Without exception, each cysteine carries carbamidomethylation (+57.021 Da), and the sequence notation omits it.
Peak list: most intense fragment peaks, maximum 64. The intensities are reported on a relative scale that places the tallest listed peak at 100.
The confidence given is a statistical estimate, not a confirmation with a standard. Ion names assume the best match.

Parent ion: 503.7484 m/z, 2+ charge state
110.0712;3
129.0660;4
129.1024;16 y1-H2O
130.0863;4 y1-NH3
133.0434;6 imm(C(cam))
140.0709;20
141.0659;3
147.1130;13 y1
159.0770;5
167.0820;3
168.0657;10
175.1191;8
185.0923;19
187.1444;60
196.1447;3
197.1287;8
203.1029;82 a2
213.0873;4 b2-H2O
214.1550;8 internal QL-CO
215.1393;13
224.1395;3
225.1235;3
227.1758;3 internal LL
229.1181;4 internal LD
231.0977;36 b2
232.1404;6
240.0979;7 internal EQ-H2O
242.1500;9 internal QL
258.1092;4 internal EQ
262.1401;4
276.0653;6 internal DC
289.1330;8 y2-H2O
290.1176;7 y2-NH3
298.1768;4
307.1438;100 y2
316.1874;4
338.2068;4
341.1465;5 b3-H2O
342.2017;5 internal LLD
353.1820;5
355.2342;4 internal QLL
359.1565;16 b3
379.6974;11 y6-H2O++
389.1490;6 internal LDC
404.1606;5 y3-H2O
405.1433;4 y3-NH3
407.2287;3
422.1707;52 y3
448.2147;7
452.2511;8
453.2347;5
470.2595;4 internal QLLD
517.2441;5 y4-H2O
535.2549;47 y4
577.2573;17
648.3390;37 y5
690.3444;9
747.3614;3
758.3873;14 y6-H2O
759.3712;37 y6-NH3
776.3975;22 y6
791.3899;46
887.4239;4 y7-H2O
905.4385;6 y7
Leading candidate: TEQLLDCK
Match confidence: 0.99
Modified residues: only the fixed ones | Elemental formula: C41H71N11O16S | Intensity explained: 67% | Cleavages seen: 7 of 7 | Taxon: Homo sapiens | Neutral mass: 1005.482 Da

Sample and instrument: Species of origin: Homo sapiens. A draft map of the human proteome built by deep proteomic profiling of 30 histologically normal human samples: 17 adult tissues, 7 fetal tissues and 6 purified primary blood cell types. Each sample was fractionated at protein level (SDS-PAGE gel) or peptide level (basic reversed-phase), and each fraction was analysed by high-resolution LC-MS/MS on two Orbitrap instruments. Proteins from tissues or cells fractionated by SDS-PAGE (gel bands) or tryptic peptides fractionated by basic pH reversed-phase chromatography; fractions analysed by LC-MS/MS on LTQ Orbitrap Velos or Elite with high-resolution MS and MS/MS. The sample: clinical group: histologically normal; time: adult; material: retina; extract: basic reversed-phase peptide fractionation; method: basic reversed-phase fractionation, LTQ Orbitrap Elite; fraction: 17. Digestion enzyme: trypsin. Fragmentation = HCD.